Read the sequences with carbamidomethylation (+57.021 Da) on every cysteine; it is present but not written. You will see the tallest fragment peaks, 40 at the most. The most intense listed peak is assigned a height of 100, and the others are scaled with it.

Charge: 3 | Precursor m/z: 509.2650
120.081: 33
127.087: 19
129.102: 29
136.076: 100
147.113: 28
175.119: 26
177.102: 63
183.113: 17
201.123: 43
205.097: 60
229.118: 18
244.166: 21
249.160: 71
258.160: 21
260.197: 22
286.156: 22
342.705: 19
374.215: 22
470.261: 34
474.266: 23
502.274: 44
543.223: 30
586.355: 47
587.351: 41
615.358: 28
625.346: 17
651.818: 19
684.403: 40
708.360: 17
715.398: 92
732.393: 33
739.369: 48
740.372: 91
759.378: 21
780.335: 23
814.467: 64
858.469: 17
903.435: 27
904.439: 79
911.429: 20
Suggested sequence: H[Oxidation]EM[Oxidation]LPASLIQAQR
Certainty: 0.35
Competing matches: another sequence or form - 0.65
Peak annotations: 502.274 y4+, 543.223 b4+, 615.358 y5+, 175.119 y1+, 780.335 b7-H2O+, 374.215 y3+, 911.429 b8+

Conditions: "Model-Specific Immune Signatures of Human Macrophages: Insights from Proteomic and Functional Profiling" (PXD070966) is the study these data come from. The origin of the sample is Homo sapiens. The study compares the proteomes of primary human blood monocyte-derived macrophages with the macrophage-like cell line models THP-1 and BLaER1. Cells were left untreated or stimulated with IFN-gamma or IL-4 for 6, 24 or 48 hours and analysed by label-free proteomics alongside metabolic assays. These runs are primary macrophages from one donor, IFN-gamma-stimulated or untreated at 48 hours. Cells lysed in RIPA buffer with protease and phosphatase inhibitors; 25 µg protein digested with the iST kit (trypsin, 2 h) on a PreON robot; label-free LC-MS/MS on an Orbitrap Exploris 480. Protease: trypsin. These are HCD spectra acquired on Orbitrap Exploris 480.